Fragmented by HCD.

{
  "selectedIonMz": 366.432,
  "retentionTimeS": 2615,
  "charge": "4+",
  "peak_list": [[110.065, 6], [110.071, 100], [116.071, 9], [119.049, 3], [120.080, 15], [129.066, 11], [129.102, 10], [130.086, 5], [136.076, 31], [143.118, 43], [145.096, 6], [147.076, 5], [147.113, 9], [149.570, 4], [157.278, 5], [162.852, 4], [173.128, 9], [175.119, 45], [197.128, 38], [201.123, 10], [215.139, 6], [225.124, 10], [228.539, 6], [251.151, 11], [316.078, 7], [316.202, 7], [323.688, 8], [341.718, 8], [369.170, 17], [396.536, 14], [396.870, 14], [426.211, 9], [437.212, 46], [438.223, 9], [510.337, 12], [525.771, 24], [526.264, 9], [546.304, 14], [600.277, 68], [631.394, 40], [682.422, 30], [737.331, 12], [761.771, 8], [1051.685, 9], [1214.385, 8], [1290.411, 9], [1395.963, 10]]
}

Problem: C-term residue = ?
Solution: R = arginine.

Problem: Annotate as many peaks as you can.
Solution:
  110.071 H immonium
  120.080 F immonium
  136.076 Y immonium
  147.076 a2
  173.128 internal SL-CO
  175.119 y1
  201.123 internal SL
  251.151 internal LH
  369.170 y5 2+
  396.536 y9 3+
  396.870 y9 3+ iso1
  437.212 y3
  525.771 y8 2+
  600.277 y4
  737.331 y5

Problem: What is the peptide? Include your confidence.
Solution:
1. SSTHSLLHYFDR, probability 99%